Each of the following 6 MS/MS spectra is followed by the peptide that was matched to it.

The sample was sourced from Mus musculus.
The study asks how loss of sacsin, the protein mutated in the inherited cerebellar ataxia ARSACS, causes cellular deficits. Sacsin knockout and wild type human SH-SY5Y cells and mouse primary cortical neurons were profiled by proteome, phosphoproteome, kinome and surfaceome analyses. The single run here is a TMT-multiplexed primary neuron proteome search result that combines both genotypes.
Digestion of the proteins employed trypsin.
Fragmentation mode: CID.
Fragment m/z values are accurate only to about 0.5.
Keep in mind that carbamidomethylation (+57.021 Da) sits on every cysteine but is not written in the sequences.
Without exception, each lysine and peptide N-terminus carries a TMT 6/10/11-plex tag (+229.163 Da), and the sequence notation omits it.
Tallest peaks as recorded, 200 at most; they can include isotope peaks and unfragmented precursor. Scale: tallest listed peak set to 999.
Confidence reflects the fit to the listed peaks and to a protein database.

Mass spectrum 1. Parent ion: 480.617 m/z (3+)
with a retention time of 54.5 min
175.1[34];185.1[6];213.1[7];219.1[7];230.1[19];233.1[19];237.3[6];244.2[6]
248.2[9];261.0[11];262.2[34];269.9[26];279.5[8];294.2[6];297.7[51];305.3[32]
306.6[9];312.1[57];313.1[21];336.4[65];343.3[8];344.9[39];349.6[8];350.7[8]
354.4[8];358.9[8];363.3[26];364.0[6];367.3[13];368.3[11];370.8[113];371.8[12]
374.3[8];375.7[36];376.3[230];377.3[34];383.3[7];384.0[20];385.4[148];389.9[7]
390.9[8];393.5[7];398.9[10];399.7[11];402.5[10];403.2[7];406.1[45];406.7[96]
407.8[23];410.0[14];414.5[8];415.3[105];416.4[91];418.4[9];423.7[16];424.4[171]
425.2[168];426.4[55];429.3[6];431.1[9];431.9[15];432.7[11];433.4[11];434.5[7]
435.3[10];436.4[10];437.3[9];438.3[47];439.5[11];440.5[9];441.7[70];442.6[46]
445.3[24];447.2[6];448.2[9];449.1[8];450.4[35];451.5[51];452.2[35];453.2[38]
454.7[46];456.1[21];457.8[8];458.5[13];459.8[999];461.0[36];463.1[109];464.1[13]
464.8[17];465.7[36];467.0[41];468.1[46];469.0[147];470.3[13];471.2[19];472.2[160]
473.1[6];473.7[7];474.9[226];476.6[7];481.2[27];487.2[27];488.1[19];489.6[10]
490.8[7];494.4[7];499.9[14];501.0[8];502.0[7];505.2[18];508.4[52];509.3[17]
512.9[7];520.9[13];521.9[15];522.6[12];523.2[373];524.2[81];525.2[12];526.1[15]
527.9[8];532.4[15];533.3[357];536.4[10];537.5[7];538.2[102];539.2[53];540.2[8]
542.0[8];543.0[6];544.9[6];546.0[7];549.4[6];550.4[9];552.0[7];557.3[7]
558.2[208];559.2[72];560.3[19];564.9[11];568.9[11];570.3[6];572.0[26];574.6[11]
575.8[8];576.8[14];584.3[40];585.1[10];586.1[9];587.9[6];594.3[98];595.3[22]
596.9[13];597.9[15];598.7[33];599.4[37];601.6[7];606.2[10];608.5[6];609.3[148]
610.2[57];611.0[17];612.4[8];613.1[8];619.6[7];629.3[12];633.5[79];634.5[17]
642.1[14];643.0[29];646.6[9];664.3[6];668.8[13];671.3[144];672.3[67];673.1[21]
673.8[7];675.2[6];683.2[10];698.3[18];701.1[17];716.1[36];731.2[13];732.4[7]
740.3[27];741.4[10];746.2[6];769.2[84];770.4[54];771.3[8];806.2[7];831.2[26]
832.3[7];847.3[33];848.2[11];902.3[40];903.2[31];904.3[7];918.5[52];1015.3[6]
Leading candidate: SGLALCAIIHR
Est. probability: 0.99
Mods: only the fixed ones; Matched intensity: 25%; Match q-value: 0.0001
Peak identities: 175.1 [y1], 312.1 [y2], 538.2 [y4], 609.3 [y5], 305.3 [y5++], 769.2 [y6], 385.4 [y6++], 441.7 [y7++], 533.3 [y9++], 487.2 [b3], 558.2 [b4], 671.3 [b5], 902.3 [b7], 474.9 [precursor-H2O+++], 559.2 [b4 13C], 610.2 [y5 13C], 672.3 [b5 13C], 770.4 [y6 13C]

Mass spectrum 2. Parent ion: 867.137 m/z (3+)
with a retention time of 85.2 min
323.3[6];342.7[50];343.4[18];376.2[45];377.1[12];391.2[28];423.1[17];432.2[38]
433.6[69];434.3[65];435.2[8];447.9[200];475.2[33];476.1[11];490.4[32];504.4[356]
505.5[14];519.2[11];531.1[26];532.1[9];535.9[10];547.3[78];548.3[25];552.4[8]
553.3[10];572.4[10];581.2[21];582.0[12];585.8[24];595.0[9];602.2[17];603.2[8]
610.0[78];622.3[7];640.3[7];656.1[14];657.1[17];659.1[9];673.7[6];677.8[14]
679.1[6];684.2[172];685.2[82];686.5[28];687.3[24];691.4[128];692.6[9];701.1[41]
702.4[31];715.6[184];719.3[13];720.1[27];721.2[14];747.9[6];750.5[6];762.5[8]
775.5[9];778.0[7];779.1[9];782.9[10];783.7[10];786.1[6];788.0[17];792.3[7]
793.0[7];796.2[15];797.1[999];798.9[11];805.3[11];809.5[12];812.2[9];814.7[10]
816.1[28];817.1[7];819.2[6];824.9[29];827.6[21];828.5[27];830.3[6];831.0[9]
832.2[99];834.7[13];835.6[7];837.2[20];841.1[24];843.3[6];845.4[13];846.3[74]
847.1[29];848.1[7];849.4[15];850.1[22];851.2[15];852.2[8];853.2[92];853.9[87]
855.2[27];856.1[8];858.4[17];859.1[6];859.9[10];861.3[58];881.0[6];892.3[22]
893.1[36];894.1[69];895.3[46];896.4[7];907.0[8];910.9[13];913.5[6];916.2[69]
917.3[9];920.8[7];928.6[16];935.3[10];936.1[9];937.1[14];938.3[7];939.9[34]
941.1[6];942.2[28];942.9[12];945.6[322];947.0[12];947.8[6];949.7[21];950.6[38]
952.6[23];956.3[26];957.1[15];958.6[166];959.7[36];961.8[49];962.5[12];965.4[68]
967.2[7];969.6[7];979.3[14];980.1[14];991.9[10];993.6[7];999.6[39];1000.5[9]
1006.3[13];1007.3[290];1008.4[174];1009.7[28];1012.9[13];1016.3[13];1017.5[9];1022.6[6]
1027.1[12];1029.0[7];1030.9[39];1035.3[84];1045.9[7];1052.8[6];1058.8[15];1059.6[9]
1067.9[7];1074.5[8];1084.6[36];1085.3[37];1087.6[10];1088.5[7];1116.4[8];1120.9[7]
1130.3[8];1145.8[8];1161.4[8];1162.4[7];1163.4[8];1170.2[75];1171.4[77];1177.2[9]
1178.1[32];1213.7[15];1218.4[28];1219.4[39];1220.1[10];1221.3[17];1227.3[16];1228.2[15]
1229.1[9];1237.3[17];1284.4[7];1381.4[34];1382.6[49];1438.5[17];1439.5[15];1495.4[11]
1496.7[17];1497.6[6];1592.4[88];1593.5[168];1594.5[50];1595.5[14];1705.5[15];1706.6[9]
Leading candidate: GFIHPLLPGGPGGPGAEDVAVWAR
Est. probability: 0.99
Mods: only the fixed ones; Matched intensity: 54%; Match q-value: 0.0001
Peak identities: 531.1 [y4], 701.1 [y6], 816.1 [y7], 945.6 [y8], 1170.2 [y11], 1381.4 [y14], 691.4 [y14++], 1592.4 [y17], 797.1 [y17++], 853.2 [y18++], 958.6 [y20++], 547.3 [b3], 684.2 [b4], 894.1 [b6], 447.9 [b6++], 1007.3 [b7], 504.4 [b7++], 581.2 [b9++], 1218.4 [b10], 715.6 [b13++], 892.3 [b17++], 1035.3 [b20++], 1084.6 [b21++], 532.1 [y4 13C], 548.3 [b3 13C], 685.2 [b4 13C], 817.1 [y7 13C], 895.3 [b6 13C], 1008.4 [b7 13C]

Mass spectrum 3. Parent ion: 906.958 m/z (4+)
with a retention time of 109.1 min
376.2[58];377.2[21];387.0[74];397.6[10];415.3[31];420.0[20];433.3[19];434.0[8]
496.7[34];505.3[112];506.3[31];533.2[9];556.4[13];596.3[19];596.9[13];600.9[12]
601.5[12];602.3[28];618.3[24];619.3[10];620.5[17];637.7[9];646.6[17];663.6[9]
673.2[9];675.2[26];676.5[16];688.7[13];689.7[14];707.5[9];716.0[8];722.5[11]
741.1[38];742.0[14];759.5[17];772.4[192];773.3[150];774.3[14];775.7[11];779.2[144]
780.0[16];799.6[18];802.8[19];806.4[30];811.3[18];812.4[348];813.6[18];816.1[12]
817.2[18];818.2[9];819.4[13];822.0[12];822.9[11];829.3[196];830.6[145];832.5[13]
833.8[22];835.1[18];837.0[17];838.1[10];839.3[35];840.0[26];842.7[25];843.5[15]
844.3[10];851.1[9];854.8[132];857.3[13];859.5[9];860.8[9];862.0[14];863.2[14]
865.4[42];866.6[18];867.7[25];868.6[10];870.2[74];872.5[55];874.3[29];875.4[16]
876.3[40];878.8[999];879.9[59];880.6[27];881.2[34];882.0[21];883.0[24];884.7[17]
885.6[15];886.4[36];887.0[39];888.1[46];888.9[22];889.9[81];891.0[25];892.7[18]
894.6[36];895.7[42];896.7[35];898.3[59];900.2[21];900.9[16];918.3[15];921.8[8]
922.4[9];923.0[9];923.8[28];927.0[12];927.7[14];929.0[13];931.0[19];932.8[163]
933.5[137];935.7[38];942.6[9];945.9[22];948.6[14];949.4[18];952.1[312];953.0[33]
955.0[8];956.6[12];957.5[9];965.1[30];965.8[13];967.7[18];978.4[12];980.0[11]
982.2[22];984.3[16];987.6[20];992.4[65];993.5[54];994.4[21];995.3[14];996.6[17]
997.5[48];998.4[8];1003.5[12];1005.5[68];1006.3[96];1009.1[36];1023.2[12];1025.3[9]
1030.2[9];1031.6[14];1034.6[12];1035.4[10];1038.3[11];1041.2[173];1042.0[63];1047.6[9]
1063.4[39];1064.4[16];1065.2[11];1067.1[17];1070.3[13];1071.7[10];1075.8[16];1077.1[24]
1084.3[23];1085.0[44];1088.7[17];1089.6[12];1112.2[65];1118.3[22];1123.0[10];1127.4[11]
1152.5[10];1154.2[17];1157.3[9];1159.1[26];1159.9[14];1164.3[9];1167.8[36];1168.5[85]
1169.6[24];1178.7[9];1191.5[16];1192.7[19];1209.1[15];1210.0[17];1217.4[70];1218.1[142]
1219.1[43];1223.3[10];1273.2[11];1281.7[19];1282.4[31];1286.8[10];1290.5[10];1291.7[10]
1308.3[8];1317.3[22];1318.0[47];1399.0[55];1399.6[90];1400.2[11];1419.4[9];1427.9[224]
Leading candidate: DSPYMAFIHPATGDYNPDLVQAYGPGLEK
Est. probability: 0.99
Mods: only the fixed ones; Matched intensity: 17%; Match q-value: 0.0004
Peak identities: 376.2 [y1], 505.3 [y2], 618.3 [y3], 772.4 [y5], 829.3 [y6], 992.4 [y7], 865.4 [y14++], 1005.5 [b16++], 1168.5 [b19++], 812.4 [y6-NH3], 876.3 [b6-H2O], 377.2 [y1 13C], 506.3 [y2 13C], 619.3 [y3 13C], 813.6 [y6-NH3 13C]

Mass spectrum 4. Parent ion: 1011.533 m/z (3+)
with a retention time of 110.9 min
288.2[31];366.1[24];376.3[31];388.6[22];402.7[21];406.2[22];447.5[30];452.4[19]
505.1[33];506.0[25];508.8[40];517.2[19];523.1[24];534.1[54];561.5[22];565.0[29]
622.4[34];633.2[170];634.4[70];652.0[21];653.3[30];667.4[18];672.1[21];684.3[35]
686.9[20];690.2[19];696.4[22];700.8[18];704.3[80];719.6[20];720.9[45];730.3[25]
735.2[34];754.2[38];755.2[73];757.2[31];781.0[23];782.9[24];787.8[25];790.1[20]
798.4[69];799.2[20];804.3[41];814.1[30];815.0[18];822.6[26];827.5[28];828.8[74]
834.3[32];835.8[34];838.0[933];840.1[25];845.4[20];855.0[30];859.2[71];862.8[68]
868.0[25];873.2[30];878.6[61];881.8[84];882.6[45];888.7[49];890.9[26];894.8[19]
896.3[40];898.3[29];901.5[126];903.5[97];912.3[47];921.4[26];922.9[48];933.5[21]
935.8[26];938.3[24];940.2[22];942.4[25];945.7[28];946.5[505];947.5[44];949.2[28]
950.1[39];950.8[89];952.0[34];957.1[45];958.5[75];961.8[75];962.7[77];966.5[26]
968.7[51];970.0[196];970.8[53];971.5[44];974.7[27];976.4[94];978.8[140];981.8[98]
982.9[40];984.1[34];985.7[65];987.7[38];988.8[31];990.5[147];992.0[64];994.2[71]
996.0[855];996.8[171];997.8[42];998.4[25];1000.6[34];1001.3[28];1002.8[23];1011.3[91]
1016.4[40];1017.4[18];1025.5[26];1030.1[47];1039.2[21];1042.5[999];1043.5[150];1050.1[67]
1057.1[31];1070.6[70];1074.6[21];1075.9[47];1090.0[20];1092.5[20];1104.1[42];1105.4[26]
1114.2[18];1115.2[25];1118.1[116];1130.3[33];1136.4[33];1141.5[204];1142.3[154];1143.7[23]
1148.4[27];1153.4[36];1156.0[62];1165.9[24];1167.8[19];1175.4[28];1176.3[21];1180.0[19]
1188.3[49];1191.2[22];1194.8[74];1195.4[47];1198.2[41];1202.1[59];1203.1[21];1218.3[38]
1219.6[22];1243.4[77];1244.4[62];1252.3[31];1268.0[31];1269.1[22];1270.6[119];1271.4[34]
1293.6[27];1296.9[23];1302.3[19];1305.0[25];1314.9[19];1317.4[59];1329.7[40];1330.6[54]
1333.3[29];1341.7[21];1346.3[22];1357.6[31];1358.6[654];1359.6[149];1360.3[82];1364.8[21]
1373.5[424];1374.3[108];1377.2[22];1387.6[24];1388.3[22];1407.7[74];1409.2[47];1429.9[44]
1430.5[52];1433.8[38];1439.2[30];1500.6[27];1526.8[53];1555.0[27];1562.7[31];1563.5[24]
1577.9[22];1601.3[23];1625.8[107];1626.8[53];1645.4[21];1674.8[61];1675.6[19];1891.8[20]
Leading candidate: GCPPYVINLDPAVHEVPFPANIDIR
Est. probability: 0.99
Mods: only the fixed ones; Matched intensity: 46%; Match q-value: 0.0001
Peak identities: 288.2 [y2], 798.4 [y7], 1042.5 [y9], 1141.5 [y10], 1270.6 [y11], 1407.7 [y12], 704.3 [y12++], 1674.8 [y15], 838.0 [y15++], 804.3 [b5], 903.5 [b6], 1358.6 [b10], 1526.8 [b12], 1625.8 [b13], 881.8 [b14++], 946.5 [b15++], 996.0 [b16++], 1118.1 [b18++], 1341.7 [b10-NH3], 1373.5 [b23++ or y24++], 799.2 [y7 13C], 1043.5 [y9 13C], 1142.3 [y10 13C], 1359.6 [b10 13C], 1626.8 [b13 13C], 1675.6 [y15 13C]

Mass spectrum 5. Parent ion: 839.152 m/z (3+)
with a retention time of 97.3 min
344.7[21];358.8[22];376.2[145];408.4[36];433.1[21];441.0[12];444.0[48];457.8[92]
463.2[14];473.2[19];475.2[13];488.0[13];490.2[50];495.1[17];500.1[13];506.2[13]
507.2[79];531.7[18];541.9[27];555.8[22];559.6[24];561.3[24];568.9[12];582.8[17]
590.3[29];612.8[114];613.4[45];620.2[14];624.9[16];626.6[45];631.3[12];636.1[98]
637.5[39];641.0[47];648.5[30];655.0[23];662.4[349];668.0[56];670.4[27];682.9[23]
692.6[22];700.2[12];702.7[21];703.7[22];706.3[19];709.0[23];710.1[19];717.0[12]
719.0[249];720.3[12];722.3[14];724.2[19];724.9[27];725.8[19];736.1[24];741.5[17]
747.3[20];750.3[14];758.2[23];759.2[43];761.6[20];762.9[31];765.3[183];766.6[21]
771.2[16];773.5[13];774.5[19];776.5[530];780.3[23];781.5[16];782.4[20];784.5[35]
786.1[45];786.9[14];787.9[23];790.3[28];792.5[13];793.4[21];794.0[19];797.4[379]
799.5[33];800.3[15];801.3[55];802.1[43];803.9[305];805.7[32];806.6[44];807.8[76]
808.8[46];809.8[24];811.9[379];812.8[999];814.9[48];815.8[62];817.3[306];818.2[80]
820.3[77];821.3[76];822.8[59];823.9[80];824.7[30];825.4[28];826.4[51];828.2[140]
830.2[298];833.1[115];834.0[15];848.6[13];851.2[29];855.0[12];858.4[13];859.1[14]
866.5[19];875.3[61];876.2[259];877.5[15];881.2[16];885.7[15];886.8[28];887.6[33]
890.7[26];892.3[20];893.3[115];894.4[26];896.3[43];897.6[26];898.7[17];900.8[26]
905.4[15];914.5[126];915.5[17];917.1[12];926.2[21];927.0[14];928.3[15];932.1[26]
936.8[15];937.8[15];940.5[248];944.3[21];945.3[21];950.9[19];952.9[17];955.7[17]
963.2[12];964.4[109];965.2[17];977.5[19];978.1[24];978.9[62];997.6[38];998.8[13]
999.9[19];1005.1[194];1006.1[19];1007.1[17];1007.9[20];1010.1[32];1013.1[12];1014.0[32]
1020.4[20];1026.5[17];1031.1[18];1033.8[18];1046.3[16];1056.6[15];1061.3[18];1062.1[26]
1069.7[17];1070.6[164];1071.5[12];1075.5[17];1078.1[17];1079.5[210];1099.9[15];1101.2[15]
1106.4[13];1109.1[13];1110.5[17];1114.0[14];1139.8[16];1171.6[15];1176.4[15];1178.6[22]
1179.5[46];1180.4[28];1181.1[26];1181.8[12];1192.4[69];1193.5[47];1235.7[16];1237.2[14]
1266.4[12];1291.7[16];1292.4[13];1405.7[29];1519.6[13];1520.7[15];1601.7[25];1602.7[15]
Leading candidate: KEVVPVNVLDAQEEMK
Est. probability: 0.99
Mods: only the fixed ones; Matched intensity: 42%; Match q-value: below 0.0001
Peak identities: 376.2 [y1], 507.2 [y2], 636.1 [y3], 765.3 [y4], 893.3 [y5], 964.4 [y6], 1079.5 [y7], 1192.4 [y8], 1405.7 [y10], 1601.7 [y12], 914.5 [b4], 457.8 [b4++], 612.8 [b7++], 662.4 [b8++], 719.0 [b9++], 776.5 [b10++], 811.9 [b11++], 876.2 [b12++], 940.5 [b13++], 1005.1 [b14++], 1070.6 [b15++], 490.2 [y2-NH3], 747.3 [y4-H2O], 797.4 [b3-H2O], 833.1 [precursor-H2O+++], 894.4 [y5 13C], 915.5 [b4 13C], 965.2 [y6 13C], 1193.5 [y8 13C], 1602.7 [y12 13C]

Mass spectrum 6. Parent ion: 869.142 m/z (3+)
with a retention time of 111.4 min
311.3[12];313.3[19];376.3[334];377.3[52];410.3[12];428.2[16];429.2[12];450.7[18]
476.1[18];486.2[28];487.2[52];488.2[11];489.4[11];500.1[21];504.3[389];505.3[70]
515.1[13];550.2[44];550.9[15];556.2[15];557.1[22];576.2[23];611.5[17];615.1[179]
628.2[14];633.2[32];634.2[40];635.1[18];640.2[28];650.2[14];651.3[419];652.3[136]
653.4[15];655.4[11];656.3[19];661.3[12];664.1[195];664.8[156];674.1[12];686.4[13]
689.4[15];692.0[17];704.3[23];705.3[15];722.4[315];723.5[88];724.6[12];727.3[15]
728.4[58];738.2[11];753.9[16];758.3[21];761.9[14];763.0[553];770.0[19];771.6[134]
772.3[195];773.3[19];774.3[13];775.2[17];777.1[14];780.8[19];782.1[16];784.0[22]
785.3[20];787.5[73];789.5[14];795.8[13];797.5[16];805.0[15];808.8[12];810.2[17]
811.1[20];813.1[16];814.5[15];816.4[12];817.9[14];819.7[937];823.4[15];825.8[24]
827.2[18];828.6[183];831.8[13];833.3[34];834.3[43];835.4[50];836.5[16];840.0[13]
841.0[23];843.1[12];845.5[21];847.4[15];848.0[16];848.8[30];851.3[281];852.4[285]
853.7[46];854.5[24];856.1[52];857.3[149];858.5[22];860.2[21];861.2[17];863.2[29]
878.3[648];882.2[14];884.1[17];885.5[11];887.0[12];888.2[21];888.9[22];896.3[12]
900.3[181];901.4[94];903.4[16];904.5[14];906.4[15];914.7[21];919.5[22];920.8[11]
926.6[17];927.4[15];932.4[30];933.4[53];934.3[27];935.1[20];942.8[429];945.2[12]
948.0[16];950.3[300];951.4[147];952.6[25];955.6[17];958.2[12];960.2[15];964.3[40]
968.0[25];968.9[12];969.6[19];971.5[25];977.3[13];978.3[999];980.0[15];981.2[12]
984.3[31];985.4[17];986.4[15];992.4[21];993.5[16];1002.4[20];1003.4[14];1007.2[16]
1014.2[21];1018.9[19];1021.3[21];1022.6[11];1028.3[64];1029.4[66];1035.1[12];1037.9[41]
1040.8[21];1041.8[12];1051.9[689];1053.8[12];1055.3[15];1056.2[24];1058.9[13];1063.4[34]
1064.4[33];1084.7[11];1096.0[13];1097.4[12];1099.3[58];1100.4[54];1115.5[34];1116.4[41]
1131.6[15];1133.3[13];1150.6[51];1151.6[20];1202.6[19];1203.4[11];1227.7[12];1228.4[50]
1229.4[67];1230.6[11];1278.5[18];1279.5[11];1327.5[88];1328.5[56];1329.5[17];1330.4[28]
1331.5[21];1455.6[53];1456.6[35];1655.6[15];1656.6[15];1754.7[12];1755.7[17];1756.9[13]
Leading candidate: EGEELIQAEVQSLVEAFQK
Est. probability: 0.99
Mods: only the fixed ones; Matched intensity: 69%; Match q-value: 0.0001
Peak identities: 376.3 [y1], 504.3 [y2], 651.3 [y3], 722.4 [y4], 851.3 [y5], 950.3 [y6], 1150.6 [y8], 900.3 [b6], 1028.3 [b7], 1228.4 [b9], 615.1 [b9++], 1327.5 [b10], 664.1 [b10++], 1455.6 [b11], 728.4 [b11++], 772.3 [b12++], 828.6 [b13++], 878.3 [b14++], 942.8 [b15++], 978.3 [b16++], 1051.9 [b17++], 486.2 [y2-H2O], 633.2 [y3-H2O], 634.2 [y3-NH3], 704.3 [y4-H2O], 833.3 [y5-H2O], 932.4 [y6-H2O], 763.0 [b12-H2O++], 819.7 [b13-H2O++], 377.3 [y1 13C], 505.3 [y2 13C], 635.1 [y3-NH3 13C], 652.3 [y3 13C], 723.5 [y4 13C], 901.4 [b6 13C], 951.4 [y6 13C], 1151.6 [y8 13C], 1328.5 [b10 13C], 1456.6 [b11 13C]